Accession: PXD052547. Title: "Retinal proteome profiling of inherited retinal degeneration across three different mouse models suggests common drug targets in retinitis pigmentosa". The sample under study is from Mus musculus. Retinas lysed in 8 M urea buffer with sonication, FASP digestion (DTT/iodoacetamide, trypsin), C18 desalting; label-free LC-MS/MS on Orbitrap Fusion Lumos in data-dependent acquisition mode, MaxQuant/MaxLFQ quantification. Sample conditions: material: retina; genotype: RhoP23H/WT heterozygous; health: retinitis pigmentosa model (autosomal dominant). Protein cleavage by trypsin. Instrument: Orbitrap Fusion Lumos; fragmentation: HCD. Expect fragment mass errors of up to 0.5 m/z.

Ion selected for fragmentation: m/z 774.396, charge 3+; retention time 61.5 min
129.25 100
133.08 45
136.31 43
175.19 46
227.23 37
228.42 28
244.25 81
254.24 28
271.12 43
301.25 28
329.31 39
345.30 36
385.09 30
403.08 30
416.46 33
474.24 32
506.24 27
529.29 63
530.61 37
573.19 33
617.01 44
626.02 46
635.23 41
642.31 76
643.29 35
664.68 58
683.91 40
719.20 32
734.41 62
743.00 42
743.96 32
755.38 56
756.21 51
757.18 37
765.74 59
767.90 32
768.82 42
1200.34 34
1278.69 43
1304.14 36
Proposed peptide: GRDPTSESYKEDAELLLQIR selected as M+1 - 0.65
Precursor neutral mass: 2320.166 Da (M+1 peak)
Annotated peaks: y1 at 175.19, y4 at 529.29, y5 at 642.31, y6 at 755.38, b11++ at 626.02, b13++ at 719.20, a3 at 301.25, y11++ or y17+++ at 664.68, y5 M+1 at 643.29